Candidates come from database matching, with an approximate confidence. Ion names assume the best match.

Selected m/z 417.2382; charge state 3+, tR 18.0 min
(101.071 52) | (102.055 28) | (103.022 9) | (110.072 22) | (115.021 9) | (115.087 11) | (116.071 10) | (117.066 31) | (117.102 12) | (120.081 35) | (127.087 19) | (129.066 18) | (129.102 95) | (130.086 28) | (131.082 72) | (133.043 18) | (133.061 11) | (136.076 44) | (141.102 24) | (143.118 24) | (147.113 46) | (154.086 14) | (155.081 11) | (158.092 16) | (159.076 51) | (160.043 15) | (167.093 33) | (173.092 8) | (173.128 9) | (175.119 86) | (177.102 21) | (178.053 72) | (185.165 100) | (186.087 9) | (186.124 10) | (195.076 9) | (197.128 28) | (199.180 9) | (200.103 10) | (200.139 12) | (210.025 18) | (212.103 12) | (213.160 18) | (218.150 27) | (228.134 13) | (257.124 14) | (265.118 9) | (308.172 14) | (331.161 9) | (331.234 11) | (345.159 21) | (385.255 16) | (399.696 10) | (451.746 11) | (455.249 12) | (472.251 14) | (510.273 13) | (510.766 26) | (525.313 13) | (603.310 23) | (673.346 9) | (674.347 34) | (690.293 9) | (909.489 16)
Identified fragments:
147.113: y1 +K
218.150: y2 +A
331.234: y3 +L
525.313: y4 +H[Carbamidomethyl]
909.489: y8
455.249: y8 2+
213.160: b2 +IV
129.102: y1-H2O
130.086: y1-NH3
200.139: y2-H2O
510.766: y9-NH3 2+
185.165: a2
257.124: int QGA
101.071: imm. Q
110.072: imm. H
Suggested sequence: IVQGAQQH[Carbamidomethyl]LAK (90%)
Mods: carbamidomethylation on H8 | Molecular formula: C54H92N18O16 | Calculated monoisotopic mass: 1248.6939 Da | Precursor mass error: -0.9 ppm | Intensity explained: 32% | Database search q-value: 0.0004 | Measured neutral mass: 1248.693 Da | Residues the ladder does not order: I1-V2, G4-Q7

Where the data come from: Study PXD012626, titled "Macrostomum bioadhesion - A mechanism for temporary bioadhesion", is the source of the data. Organism of origin: Macrostomum lignano. Experimental condition: strain: DV1; material: adhesive footprints. The proteins had been digested by trypsin. Instrument: Q Exactive (fragmentation by HCD).